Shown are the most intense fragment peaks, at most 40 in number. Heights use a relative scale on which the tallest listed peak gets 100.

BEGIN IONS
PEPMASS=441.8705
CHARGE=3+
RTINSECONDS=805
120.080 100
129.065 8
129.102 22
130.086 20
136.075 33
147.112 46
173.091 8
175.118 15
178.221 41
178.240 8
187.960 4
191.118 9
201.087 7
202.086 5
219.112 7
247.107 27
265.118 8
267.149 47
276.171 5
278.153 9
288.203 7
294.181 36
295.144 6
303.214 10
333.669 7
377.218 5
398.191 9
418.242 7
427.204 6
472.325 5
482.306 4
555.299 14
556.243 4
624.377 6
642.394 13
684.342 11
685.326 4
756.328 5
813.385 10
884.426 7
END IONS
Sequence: EYFAEEHDRK
Conf.: very high, 99%
Modifications: none; Elemental formula: C58H82N16O20; Precursor mass error: +0.4 ppm; Share of listed intensity explained: 57%; Backbone bonds with an ion: 7 of 9; Neutral mass: 1322.590 Da; Order not fixed by the main ion series: E1-F3
Peaks accounted for: Imm-F (120.080) | y(1)-18 (129.102) | y(1)-17 (130.086) | Imm-Y (136.075) | y(1) (147.112) | int(AE-28) (173.091) | int(FA-28) (191.118) | int(AE) (201.087) | int(FA) (219.112) | a(2) (265.118) | y(4)^2+ (278.153) | y(2) (303.214) | y(5)-18^2+ (333.669) | y(6)-18^2+ (398.191) | y(3) (418.242) | y(4) (555.299) | y(5) (684.342) | y(6) (813.385) | y(7) (884.426)

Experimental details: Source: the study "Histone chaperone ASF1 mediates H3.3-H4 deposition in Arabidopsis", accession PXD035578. This sample is of Arabidopsis thaliana origin. Sample details: strain: Col-0; method: IP-MS, 140 min gradient, Orbitrap. Digested with trypsin. Acquired with HCD fragmentation.